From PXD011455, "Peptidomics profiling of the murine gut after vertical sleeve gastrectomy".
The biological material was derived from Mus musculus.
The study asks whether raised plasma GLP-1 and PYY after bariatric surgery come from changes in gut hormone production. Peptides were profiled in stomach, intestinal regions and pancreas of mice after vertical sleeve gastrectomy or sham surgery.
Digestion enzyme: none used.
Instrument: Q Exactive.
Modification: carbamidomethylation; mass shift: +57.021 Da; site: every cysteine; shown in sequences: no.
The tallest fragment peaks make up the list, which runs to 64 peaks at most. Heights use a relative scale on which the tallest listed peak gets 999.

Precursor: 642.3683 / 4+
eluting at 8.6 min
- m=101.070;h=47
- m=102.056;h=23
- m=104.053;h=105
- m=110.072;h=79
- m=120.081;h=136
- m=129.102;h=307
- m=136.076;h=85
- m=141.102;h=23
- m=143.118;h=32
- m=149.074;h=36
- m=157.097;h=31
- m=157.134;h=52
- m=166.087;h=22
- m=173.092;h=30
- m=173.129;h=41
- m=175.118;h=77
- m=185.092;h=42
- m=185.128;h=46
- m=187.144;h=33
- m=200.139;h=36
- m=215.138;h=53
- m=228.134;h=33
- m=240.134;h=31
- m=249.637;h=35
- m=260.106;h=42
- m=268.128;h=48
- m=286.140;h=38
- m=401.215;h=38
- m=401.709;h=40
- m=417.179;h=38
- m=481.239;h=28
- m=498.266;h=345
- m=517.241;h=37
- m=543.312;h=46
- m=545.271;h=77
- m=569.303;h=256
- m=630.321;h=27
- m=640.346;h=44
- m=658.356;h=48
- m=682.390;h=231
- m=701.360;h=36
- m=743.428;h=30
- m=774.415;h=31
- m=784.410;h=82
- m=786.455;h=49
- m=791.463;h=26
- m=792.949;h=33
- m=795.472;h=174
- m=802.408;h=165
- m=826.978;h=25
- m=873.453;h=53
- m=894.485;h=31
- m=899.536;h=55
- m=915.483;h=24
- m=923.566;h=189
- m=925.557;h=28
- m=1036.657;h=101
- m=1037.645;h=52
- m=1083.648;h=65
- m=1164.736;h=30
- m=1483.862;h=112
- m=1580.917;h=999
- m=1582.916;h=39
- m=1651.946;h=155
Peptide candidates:
- MQKEITALAPSTMKIKIIAPPER (99%)
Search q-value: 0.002
Observed mass: 2565.444 Da
Residues the ladder does not order: M1-Q2, K3-E4, T6-A7, S11-M13, P21-E22
Assigned peaks:
| m/z | ion |
|---|---|
| 175.118 | y1+ |
| 401.215 | y3+ |
| 498.266 | y4+ |
| 249.637 | y4++ |
| 569.303 | y5+ |
| 682.390 | y6+ |
| 795.472 | y7+ |
| 923.566 | y8+ |
| 1036.657 | y9+ |
| 1164.736 | y10+ |
| 1483.862 | y13+ |
| 1580.917 | y14+ |
| 1651.946 | y15+ |
| 260.106 | b2+ |
| 517.241 | b4+ |
| 630.321 | b5+ |
| 802.408 | b7+ |
| 401.709 | b7++ |
| 915.483 | b8+ |
| 481.239 | y4-NH3+ |
| 784.410 | b7-H2O+ |
| 774.415 | a7+ |
| 157.097 | internal-PS-CO |
| 157.134 | internal-AL-CO |
| 173.092 | internal-TA |
| 185.092 | internal-PS |
| 185.128 | internal-AL |
| 187.144 | internal-IT-CO |
| 215.138 | internal-IT |
| 268.128 | internal-PST-H2O |
| 286.140 | internal-PST |
| 417.179 | internal-PSTM |
| 545.271 | internal-PSTMK |
| 658.356 | internal-PSTMKI |
| 101.070 | imm(Q) |
| 102.056 | imm(E) |
| 104.053 | imm(M) |